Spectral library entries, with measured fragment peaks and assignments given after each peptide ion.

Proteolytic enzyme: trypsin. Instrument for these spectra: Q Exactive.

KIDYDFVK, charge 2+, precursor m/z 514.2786
72.081 278 imm V
74.061 35
82.312 22
82.315 22
84.045 38
84.082 999 imm K-NH3
86.097 317 imm L/I
87.056 19
101.071 31
101.108 49 a1
102.055 33
110.072 72
120.082 251 imm F
127.051 19
129.103 608 y1-H2O
130.087 161 y1-NH3
136.076 87 imm Y
147.113 251 y1
159.077 21
173.129 83
175.120 46
183.114 19
197.166 93
198.898 39
199.181 22
201.124 38 int(ID-CO)
214.192 22 a2
218.151 26
224.177 25 b2-H2O
225.161 21 b2-NH3
229.119 30 int(ID)
235.109 24 int(DF-CO)
246.182 78 y2
251.104 34 int(DY-CO)
263.103 33 int(DF)
279.098 59 int(DY)
311.147 30
357.215 18 b3
362.173 18 int(DFV)
393.251 99 y3
394.126 276 int(DYD)
426.166 36 int(YDF)
437.293 31
448.254 23
507.210 54 int(IDYD)
508.277 37 y4
541.195 129 int(DYDF)
576.301 26
596.330 32
618.279 48 b5-NH3
635.305 99 b5
640.265 26
654.281 30
671.341 89 y5
721.416 92
735.405 29
754.382 41 a6
782.373 56 b6
786.369 251 y6
837.359 38
840.488 36
868.483 30
899.453 225 y7
1027.536 27
Est. probability: 99%